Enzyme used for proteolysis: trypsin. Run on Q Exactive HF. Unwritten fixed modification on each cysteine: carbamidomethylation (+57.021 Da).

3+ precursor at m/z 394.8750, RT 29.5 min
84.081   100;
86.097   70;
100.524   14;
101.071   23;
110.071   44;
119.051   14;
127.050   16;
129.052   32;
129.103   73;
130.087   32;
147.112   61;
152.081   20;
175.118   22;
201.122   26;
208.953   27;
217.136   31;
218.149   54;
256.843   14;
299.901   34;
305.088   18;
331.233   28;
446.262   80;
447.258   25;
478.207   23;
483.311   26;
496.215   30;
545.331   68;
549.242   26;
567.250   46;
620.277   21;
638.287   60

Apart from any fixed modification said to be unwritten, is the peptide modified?
None to report.

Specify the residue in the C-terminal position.
K, that is, lysine.

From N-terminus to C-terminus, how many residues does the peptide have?
Residue count: 12.

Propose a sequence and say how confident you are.
- AGHTEAAVDLAK (0.99)

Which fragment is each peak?
- 84.081: immonium K-17
- 86.097: immonium L/I
- 101.071: a2
- 110.071: immonium H
- 129.103: y1-18
- 130.087: y1-17
- 147.112: y1
- 201.122: y2-17
- 218.149: y2
- 331.233: y3
- 446.262: y4
- 478.207: b5-18
- 496.215: b5
- 545.331: y5
- 549.242: b6-18
- 567.250: b6
- 620.277: b7-18
- 638.287: b7

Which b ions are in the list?
b5, b6 and b7.